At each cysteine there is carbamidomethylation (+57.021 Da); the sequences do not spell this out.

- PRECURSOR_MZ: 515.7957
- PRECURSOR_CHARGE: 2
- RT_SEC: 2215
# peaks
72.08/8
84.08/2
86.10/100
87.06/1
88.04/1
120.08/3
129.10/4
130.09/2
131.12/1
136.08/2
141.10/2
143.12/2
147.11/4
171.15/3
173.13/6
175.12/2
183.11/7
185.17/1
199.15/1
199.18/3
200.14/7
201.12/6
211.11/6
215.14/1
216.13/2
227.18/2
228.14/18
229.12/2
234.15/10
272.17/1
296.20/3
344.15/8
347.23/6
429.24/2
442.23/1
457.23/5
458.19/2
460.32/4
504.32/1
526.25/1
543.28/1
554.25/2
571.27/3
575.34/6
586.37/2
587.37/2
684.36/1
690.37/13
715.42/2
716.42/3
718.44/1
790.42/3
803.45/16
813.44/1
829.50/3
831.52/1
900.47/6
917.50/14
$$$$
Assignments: immonium L/I (86.10), b(2) (228.14), y(7) (803.45), y(8) (917.50), y(6) (690.37), y(2) (234.15), int(IDD) (344.15), int(LS-H2O) (183.11), a(2) (200.14), int(LS-CO) (173.13), int(LS) (201.12), y(8)-NH3 (900.47), b(2)-NH3 (211.11), y(3) (347.23), y(5) (575.34), int(IDDL) (457.23), y(1) (147.11), y(4) (460.32), y(1)-H2O (129.10), int(LL-CO) (199.18), b(5) (571.27), b(5)-NH3 (554.25), immonium K-NH3 (84.08), y(2)-H2O (216.13), int(DLLS) (429.24), int(LL) (227.18), y(1)-NH3 (130.09), b(6) (684.36), immonium D (88.04), immonium N (87.06), a(5) (543.28)
Best match: INIDDLLSK
Probability: 99%
Mods: none
Calculated mass: 1029.5706 Da
Precursor mass error: +6.0 ppm
Matched intensity: 82%
Cleavages seen: 8 of 8
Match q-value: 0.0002

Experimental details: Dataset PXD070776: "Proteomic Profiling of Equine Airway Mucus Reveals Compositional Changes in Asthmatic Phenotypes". Organism(s): Equus caballus. Sample conditions: material: airway mucus from bronchoalveolar lavage fluid; extract: Alcian Blue precipitated mucus pellet, FASP tryptic digest. Peptides were produced with trypsin as the protease. Instrument: Q Exactive HF; fragmentation: HCD.